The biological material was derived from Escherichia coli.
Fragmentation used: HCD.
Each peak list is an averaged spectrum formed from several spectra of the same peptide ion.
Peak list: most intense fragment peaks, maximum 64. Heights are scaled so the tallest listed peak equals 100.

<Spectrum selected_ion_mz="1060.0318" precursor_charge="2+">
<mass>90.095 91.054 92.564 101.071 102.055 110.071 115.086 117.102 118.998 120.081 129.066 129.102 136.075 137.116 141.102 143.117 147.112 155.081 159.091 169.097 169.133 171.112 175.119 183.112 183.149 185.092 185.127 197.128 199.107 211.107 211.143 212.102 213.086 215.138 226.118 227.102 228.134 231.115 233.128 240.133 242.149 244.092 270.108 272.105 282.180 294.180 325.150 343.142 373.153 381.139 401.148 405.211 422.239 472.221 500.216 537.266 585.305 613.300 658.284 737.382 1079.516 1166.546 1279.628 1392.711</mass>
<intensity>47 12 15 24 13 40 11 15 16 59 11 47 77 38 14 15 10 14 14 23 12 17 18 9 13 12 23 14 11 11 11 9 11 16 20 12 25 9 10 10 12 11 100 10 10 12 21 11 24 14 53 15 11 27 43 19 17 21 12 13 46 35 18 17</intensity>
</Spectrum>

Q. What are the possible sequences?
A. {"VQPGDMVLLSPACASLDQFK": 0.99}

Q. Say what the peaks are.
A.
| m/z | ion |
|---|---|
| 270.108 | internal PGD |
| 120.081 | F immonium |
| 401.148 | internal PGDM |
| 129.102 | y1-H2O |
| 1079.516 | y10 |
| 500.216 | internal PGDMV |
| 1166.546 | y11 |
| 228.134 | b2 |
| 101.071 | Q immonium |
| 613.300 | internal PGDMVL |
| 537.266 | y4 |
| 1279.628 | y12 |
| 1392.711 | y13 |
| 405.211 | y3-NH3 |
| 737.382 | y6 |
| 294.180 | y2 |
| 422.239 | y3 |
| 211.107 | b2-NH3 |
| 343.142 | internal PACA |
| 147.112 | y1 |
| 272.105 | internal PAC |